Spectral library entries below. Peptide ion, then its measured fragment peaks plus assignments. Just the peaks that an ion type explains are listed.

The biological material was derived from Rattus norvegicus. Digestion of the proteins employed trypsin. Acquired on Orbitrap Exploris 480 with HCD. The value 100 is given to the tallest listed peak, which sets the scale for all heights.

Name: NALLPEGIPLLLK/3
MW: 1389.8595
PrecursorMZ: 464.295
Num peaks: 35
129.102 10 y1-H2O
130.086 4 y1-NH3
147.113 15 y1
158.093 11 a2
183.149 12 LP-CO internal
185.129 2 AL internal
186.088 8 b2
199.108 3 PE-CO internal
199.181 7 LL-CO internal
211.144 29 LP internal
227.103 8 PE internal
227.176 5 LL internal
260.197 11 y2
271.177 10 a3
281.164 2 b3-H2O
282.144 2 b3-NH3
284.124 25 PEG internal
292.212 48 y5(2+)
299.171 44 b3
324.227 33 LLP internal
373.282 12 y3
395.228 2 b4-NH3
397.209 8 LPEG internal
412.255 26 b4
437.314 7 IPLL internal
486.365 13 y4
490.316 9 y9(2+)
509.310 6 b5
583.417 100 y5
667.379 6 a7
678.348 9 b7-NH3
695.374 13 b7
753.521 12 y7
882.573 5 y8
979.616 2 y9
Match confidence: confident

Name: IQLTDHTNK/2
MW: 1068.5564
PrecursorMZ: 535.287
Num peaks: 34
110.071 2 imm. H
129.102 7 y1-H2O
130.086 3 y1-NH3
147.113 7 y1
214.155 10 a2
225.123 21 b2-NH3
239.114 2 HT internal
242.150 71 b2
244.131 1 y2-NH3
261.156 6 y2
354.140 2 TDH internal
355.234 5 b3
358.172 2 y6(2+)
362.203 8 y3
414.716 4 y7(2+)
455.190 2 TDHT internal
467.227 4 LTDH internal
469.738 22 y8-H2O(2+)
470.232 39 y8-NH3(2+)
478.744 12 y8(2+)
481.255 5 y4-H2O
499.262 18 y4
526.285 2 precursor-H2O(2+)
596.283 2 y5-H2O
597.265 2 y5-NH3
614.292 9 y5
697.329 7 y6-H2O
708.370 2 b6
715.337 41 y6
810.410 20 y7-H2O
828.420 100 y7
938.477 4 y8-H2O
939.450 17 y8-NH3
956.479 14 y8
Match confidence: confident

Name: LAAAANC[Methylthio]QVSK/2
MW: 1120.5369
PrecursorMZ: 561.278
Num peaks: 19
115.087 19 AA-CO internal
129.102 9 y1-H2O
130.086 5 y1-NH3
143.082 24 AA internal
147.113 14 y1
157.133 100 a2
185.128 85 b2
200.139 6 QV-CO internal
228.134 16 QV internal
256.166 41 b3
299.209 7 a4
327.204 18 b4
724.314 33 y6
777.341 5 y7-H2O
795.352 54 y7
848.378 5 y8-H2O
866.389 36 y8
919.412 7 y9-H2O
937.425 52 y9
Match confidence: confident

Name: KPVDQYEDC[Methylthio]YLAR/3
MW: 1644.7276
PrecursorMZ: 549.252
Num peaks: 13
136.076 100 imm. Y
175.119 18 y1
246.156 15 y2
325.226 4 b3
359.240 22 y3
440.250 3 b4
522.305 15 y4
568.312 21 b5
671.300 16 y5
731.370 14 b6
786.323 26 y6
915.368 8 y7
975.441 6 b8
Match confidence: confident

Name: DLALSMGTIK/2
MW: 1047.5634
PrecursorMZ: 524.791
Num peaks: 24
129.102 4 y1-H2O
130.086 2 y1-NH3
147.113 5 y1
157.133 8 LA-CO internal
185.128 5 LA internal
201.123 100 a2
215.139 1 TI internal
229.118 54 b2
260.197 4 y2
272.163 1 a3
300.155 24 b3
361.248 3 y3
375.214 2 y7(2+)
377.149 2 SMGT internal
400.256 3 y4-H2O
401.726 1 y8-H2O(2+)
418.265 7 y4
549.305 8 y5
618.329 2 y6-H2O
636.339 38 y6
731.415 2 y7-H2O
749.421 36 y7
802.452 3 y8-H2O
820.459 59 y8
Match confidence: confident